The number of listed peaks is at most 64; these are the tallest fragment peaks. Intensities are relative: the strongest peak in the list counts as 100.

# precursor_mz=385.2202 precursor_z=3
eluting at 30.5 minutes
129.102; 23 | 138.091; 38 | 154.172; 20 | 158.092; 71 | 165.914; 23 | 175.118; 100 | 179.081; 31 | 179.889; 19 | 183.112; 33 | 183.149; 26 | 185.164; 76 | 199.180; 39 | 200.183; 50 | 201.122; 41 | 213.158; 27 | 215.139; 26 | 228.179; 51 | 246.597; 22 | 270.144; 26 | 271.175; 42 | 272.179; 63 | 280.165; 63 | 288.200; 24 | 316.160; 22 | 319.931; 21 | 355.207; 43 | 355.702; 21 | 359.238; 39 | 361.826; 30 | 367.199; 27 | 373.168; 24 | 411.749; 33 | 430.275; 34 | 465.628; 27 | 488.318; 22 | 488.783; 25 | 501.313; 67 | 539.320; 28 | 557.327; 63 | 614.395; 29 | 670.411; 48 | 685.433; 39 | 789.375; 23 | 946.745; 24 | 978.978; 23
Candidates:
  LAM[Oxidation]HAIAAAIR [0.99]
Modifications: oxidation on M3; Chemical formula: C50H88N16O13S; Theoretical neutral mass: 1152.6437 Da; Precursor mass error: -4.3 ppm; Explained intensity: 29%; Bond coverage: 8 of 10; Taxon: Nitrososphaera viennensis
Labelled peaks: [(158.092, "y_1-NH3"), (175.118, "y_1"), (271.175, "y_2-NH3"), (288.200, "y_2"), (359.238, "y_3"), (411.749, "y_8++"), (430.275, "y_4"), (501.313, "y_5"), (614.395, "y_6"), (685.433, "y_7")]

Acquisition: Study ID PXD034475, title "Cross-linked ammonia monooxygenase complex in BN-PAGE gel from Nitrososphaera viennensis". The sample comes from Nitrososphaera viennensis EN76. The sample: strain: EN76; material: membrane protein complex (ammonia monooxygenase band); treatment: DSSO cross-linking; medium: freshwater medium with ammonium chloride and pyruvate, continuous culture; extract: DDM membrane extract, BN-PAGE band 7. The enzyme used for digestion was trypsin. The instrument was Q Exactive HF, and the fragmentation method was HCD.